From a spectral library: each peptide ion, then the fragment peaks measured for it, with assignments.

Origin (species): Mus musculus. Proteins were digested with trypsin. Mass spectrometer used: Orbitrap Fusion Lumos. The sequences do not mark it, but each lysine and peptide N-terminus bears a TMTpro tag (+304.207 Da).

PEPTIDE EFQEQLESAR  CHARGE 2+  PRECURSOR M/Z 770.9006
158.0923  77 [y1-NH3]
175.1189  375 [y1]
230.1702  303
232.1770  84
240.0980  40
246.1559  76 [y2]
258.1086  93
269.1438  62
276.1342  84
305.2145  375 [tag ion]
316.1618  91 [y3-NH3]
333.1884  375 [y3]
355.1962  50
369.1412  49
376.2880  192
388.2886  68
390.3044  76
400.2520  88
404.2830  400
405.1776  62 [internal-FQE]
406.2630  105 [a1]
418.2985  144
419.7170  93
434.2575  340 [b1]
449.2341  462
451.3205  260
462.2318  74 [y4]
473.2886  58
531.3829  48
575.3150  64 [y5]
580.3630  83
581.3265  140 [b2]
590.3633  90
602.4193  45
703.3742  298 [y6]
704.4000  86
708.4222  92
709.3847  232 [b3]
717.4468  60
761.9556  47
762.3940  60 [parent-NH3++]
832.4171  98 [y7]
833.4454  146
837.4628  65
838.4277  208 [b4]
938.4913  46 [a5]
951.5075  88
960.4742  84 [y8]
961.4979  88
966.4857  271 [b5]
1079.5675  74 [b6]
1090.5608  90
1107.5441  439 [y9]
1137.5858  202
1208.6122  88 [b7]
1236.5803  46
1293.6012  40
1308.6211  56
1311.6395  134
1362.6416  137
1366.6537  175
1379.6663  408
1380.6625  1000
1408.6576  43
Confidence: almost certain, 99%

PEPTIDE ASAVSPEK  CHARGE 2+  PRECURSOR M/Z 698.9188
152.1344  55
173.1494  53
175.1188  74
230.1700  508
232.1767  130
276.2153  76
281.1775  112
305.2141  499 [tag ion]
320.2253  77
321.2092  599
323.2259  99
333.2096  62
336.2459  185
347.2249  1000
348.2569  172 [a1]
353.6330  49
369.1882  47
376.2515  523 [b1]
388.2883  168
420.2406  56
434.2582  130
435.2895  47 [a2]
451.3203  462 [y1]
463.2840  181 [b2]
486.3055  65
488.3308  216
491.3358  132
506.3267  117 [a3]
508.3396  71
522.3002  56
533.3220  63
534.3203  401 [b3]
592.3231  62
594.3317  51
605.3941  67 [a4]
633.3892  575 [b4]
645.3464  70
648.3527  374
675.8986  84
677.4155  741 [y3]
681.4026  702
690.4143  101
692.4271  143 [a5]
705.3795  66
720.4219  529 [b5]
746.4406  55 [y4-H2O]
749.4481  478
764.4478  504 [y4]
863.5133  130 [y5]
866.4737  61
934.5518  77 [y6]
946.5159  83 [b7]
965.5190  55
1021.5860  184 [y7]
1075.5706  56
1092.6116  102
1164.6552  65
1167.6504  100
1194.6675  50
1218.6711  66
1220.6517  47
1223.6803  111
1235.6886  290
1236.6888  743
Confidence: almost certain, 99%

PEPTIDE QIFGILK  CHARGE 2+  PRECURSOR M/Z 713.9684
110.0709  48
120.0803  45 [F immonium]
136.0752  72
173.1492  19
175.1187  28
175.1560  20
178.1661  18
191.1175  21
227.1021  20
230.1698  310
232.1763  62
233.1798  144
248.1932  32
269.1131  18
305.2139  295 [tag ion]
318.1811  52 [internal-IFG]
322.2403  41
349.0886  89
388.2878  75
390.3041  33
403.2693  33
405.2780  196 [a1]
418.2983  92
420.1258  20
420.2415  18
433.2728  1000 [b1]
451.3195  608 [y1]
505.3307  40
518.3621  143 [a2]
546.3571  488 [b2]
550.2988  36
550.3887  22
564.4038  448 [y2]
577.3759  24
580.3840  19
600.3168  19
661.3835  37
665.4306  93 [a3]
677.4891  94 [y3]
681.3390  47
681.4130  19
691.4188  51
693.4251  353 [b3]
721.4393  28
734.5090  437 [y4]
750.4467  420 [b4]
760.5245  137
774.4677  27
802.4665  31
835.5361  160 [a5]
862.5360  28
863.5307  469 [b5]
881.5783  421 [y5]
932.5505  29
976.6149  289 [b6]
988.5636  22
994.6585  240 [y6]
1105.6841  28
1122.7189  86
1194.7531  59
1197.7628  98
1248.7751  42
1265.7910  289
1409.8943  64
Confidence: almost certain, 99%

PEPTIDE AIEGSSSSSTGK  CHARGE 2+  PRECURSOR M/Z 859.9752
111.6122  44
112.2400  42
139.0485  51
145.8607  54
172.1012  61
175.1182  100
230.1701  382
232.1768  183
244.0934  75
247.0058  83
276.8624  65
294.4098  70
303.7104  67
305.2141  353 [tag ion]
324.1165  106
332.1471  70
333.2087  72
344.9675  65
348.2564  457 [a1]
355.6638  78
376.2515  1000 [b1]
388.2878  132
432.5718  74
432.8375  78
433.0275  85
451.3200  227 [y1]
458.2722  202
461.3418  112 [a2]
489.3362  669 [b2]
505.1647  72
508.3423  432 [y2]
609.3899  234 [y3]
618.3785  436 [b3]
675.3966  150 [b4]
696.4209  186 [y4]
762.4313  134 [b5]
783.4530  142 [y5]
821.4686  96 [a6]
849.4630  143 [b6]
870.4841  169 [y6]
918.4816  115 [b7-H2O]
936.4918  145 [b7]
957.5099  161 [y7]
1005.5176  79 [b8-H2O]
1023.5324  101 [b8]
1026.5238  264
1071.8868  83
1092.5406  81 [b9-H2O]
1101.5709  335 [y9]
1110.5546  82 [b9]
1138.1776  79
1211.6012  134 [b10]
1230.6121  193 [y10]
1343.6863  175 [y11]
1487.7806  109
1557.8055  285
Confidence: almost certain, 99%

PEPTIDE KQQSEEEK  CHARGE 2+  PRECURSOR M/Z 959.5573
113.1004  220
138.6128  237
149.2076  527
149.2256  448
149.2340  271
149.3026  221
160.7080  243
161.9413  248
169.5440  262
202.8861  253
228.2529  330
230.1702  831
246.9739  309
249.8081  316
272.2103  322
305.2142  487 [tag ion]
309.1873  279
358.6530  334
375.9468  328
388.2888  418
407.5345  314
451.3209  870 [y1]
524.5895  320
580.3638  487 [y2]
709.5182  331 [a1]
737.5167  938 [b1]
865.5773  788 [b2]
879.5023  587
925.4750  557 [y5]
950.5511  621 [parent-H2O++]
1209.7046  688 [b5]
1221.8376  323
1301.3330  394
1338.7590  662 [b6]
1457.7910  359
1467.7994  531 [b7]
1609.8708  345
1745.9767  550
1756.9620  1000
Confidence: almost certain, 98%

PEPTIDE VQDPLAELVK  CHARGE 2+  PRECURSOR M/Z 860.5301
110.0713  63
120.0807  57
167.9144  55
172.8866  53
175.1188  111
220.8490  56
222.1584  57
230.1702  469
232.1762  144
245.0958  146
260.1210  71
274.6882  65
305.2145  478 [tag ion]
319.1935  73
323.2248  141
372.7154  68
376.2882  276 [a1]
380.1514  60
388.2888  128
390.1558  63
392.1649  95
397.2037  60
404.2828  579 [b1]
411.2224  109 [internal-PLAE]
418.2986  93
451.3204  843 [y1]
481.3867  62
517.3681  88
524.3093  84 [internal-PLAEL]
532.3413  180 [b2]
546.3657  67
548.3731  362
550.3893  246 [y2]
623.3730  82 [internal-PLAELV]
630.4533  166
647.3696  1000 [b3]
663.4742  212 [y3]
681.3406  118
695.4427  107
716.3942  68
717.4828  82
756.4396  79
788.5211  176
792.5156  201 [y4]
829.5093  95 [a5]
857.5053  173 [b5]
863.5544  118 [y5]
919.5748  79
929.5556  84
949.5670  70
966.0670  68
1057.5837  332 [b7]
1073.6913  543 [y7]
1170.6652  221 [b8]
1241.7471  70
1299.7655  74
1316.7771  83 [y9]
1558.9185  134
1562.9169  147
1594.1168  89
Confidence: almost certain, 99%